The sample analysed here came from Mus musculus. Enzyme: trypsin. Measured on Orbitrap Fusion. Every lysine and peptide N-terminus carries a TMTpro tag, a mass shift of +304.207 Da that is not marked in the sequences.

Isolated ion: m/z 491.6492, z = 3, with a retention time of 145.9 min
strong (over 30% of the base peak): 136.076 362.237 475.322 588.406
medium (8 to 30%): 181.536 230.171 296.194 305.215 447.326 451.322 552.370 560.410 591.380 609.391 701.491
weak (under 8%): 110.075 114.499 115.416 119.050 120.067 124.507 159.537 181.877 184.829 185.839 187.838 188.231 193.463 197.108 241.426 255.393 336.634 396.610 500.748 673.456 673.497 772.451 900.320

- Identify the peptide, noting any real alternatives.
  1) GILLYGTK	confident, 99%

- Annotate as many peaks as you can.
  136.076 (imm(Y)), 296.194 (y3-H2O(2+)), 305.215 (tag ion), 362.237 (b1), 447.326 (a2), 451.322 (y1), 475.322 (b2), 552.370 (y2), 560.410 (a3), 588.406 (b3), 591.380 (y3-H2O), 609.391 (y3), 673.497 (a4), 701.491 (b4), 772.451 (y4)

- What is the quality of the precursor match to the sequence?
  The m/z should be 491.6493 in theory, so the error is -0.1 ppm.

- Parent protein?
  Very long-chain specific acyl-CoA dehydrogenase, mitochondrial (Acadvl, P50544), residues 189 to 196.

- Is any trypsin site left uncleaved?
  No site was missed.

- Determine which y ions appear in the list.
  y1, y2, y3 and y4.